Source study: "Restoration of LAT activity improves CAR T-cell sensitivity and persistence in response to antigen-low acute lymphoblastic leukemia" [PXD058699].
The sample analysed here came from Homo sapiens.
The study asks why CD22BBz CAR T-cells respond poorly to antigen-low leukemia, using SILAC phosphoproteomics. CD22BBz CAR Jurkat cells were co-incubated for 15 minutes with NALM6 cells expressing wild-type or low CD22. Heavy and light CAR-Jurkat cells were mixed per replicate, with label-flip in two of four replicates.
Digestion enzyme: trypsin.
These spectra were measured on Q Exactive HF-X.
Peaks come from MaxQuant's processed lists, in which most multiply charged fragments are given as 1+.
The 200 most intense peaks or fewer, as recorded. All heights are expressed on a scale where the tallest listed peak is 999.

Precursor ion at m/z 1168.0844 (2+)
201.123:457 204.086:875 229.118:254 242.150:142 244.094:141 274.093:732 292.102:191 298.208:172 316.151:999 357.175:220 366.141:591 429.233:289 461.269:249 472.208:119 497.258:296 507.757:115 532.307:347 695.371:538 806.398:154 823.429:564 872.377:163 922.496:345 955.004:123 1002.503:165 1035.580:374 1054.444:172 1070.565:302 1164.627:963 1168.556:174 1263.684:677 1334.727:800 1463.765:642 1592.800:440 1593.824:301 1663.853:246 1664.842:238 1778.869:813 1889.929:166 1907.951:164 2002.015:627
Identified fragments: y2 +FK(+4) at 298.208; y3 +Y at 461.269; y4 +A at 532.307; y5 +Y at 695.371; y6 +Q at 823.429; y7 +V at 922.496; y8 +L at 1035.580; y9 +E at 1164.627; y10 +V at 1263.684; y11 +A at 1334.727; y12 +E at 1463.765; y13 +E at 1592.800; y14 +A at 1663.853; y15 +D at 1778.869; b2 +TV at 201.123; b3 +D at 316.151; b4 +L at 429.233; y6-17 at 806.398; y16-17 at 1889.929; y17-18 at 2002.015; internal DL at 229.118; internal LQ at 242.150; internal QD at 244.094; internal DLQ at 357.175
Match: TVDLQDAEEAVELVQYAYFK(+4) (0.99)
Formula: C106H155[2H]4N23O36 | Monoisotopic mass: 2334.1569 Da | Intensity explained: 69% | Bonds covered: 17 of 19 | From protein: DNA replication licensing factor MCM3 (MCM3, P25205) | Organism: Homo sapiens | Observed mass: 2334.154 Da | Order not shown by the fragments: T1-V2, F19-K20